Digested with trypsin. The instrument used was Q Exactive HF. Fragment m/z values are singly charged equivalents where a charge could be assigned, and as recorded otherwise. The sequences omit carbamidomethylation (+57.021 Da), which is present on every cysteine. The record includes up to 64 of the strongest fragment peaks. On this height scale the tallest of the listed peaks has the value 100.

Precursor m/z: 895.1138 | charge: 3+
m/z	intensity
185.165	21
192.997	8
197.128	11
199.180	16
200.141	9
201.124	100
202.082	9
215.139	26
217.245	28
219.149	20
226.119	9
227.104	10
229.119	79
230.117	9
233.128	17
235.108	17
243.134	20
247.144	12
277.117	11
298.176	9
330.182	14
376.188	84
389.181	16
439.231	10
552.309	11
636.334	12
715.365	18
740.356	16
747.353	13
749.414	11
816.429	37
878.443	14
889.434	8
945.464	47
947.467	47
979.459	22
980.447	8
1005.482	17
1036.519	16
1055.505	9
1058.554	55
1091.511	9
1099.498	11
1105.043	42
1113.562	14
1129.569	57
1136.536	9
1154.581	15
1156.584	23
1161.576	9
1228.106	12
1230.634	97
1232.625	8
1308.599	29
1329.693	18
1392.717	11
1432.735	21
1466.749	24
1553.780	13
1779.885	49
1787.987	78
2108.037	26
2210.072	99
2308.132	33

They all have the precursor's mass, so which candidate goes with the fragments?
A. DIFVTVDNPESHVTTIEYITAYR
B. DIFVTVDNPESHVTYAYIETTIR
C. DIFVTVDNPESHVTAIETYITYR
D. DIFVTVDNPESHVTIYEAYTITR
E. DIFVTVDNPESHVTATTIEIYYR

C
Per candidate, the matched b and y ions number 14 for A, 14 for B, 20 for C, 14 for D and 15 for E.

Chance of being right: 0.99
Peak labels:
mz,ion
197.128,internal IT-H2O
201.124,a2
215.139,internal IT
219.149,internal FV-CO
227.104,internal PE
229.119,b2
243.134,internal IE
247.144,internal FV
376.188,b3
439.231,y3
552.309,y4
715.365,y5
816.429,y6
889.434,precursor-NH3^3+
945.464,y7
947.467,y16^2+
1058.554,y8
1105.043,y19^2+
1129.569,y9
1154.581,y20^2+
1228.106,y21^2+
1230.634,y10
1329.693,y11
1466.749,y12
1553.780,y13
1779.885,y15
2108.037,y18
2308.132,y20